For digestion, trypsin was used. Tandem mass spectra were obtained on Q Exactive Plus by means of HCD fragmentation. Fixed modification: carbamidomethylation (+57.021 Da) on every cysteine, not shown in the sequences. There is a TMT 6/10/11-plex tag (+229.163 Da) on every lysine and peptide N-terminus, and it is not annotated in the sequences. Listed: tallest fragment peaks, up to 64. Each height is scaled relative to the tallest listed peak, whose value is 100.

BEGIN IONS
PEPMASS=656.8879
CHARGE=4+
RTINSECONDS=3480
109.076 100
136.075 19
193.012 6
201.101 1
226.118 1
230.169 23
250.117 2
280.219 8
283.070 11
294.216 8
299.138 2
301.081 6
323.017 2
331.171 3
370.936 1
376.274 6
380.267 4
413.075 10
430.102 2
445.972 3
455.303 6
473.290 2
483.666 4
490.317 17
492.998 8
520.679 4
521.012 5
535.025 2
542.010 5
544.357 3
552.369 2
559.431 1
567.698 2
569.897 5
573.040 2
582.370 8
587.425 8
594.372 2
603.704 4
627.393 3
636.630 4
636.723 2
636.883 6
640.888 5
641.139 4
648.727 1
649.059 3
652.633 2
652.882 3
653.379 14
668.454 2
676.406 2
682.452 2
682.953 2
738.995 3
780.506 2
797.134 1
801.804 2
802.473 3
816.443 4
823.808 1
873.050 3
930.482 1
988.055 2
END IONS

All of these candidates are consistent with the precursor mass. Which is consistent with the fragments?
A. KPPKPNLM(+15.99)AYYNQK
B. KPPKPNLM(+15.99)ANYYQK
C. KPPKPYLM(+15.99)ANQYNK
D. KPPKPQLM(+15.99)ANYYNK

Answer: D
Matches among the b and y ions: 5 for A, 6 for B, 7 for C and 15 for D.

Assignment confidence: near certain, 99%
Annotation: 230.169 tag ion, 136.075 immonium Y, 490.317 y2, 653.379 y3, 587.425 b1, 492.998 b7+++, 294.216 b1++, 376.274 y1, 455.303 b6+++, 640.888 parent-CH4SO++++, 569.897 b4++, 542.010 b8+++, 603.704 b10+++, 641.139 parent-CH4SO++++ iso1, 380.267 b4+++, 816.443 y4, 738.995 b7++, 652.882 parent-NH3++++ iso1, 473.290 y2-NH3, 652.633 parent-NH3++++, 552.369 internal PPK, 682.953 b6++ iso1, 682.452 b6++, 559.431 a1, 930.482 y5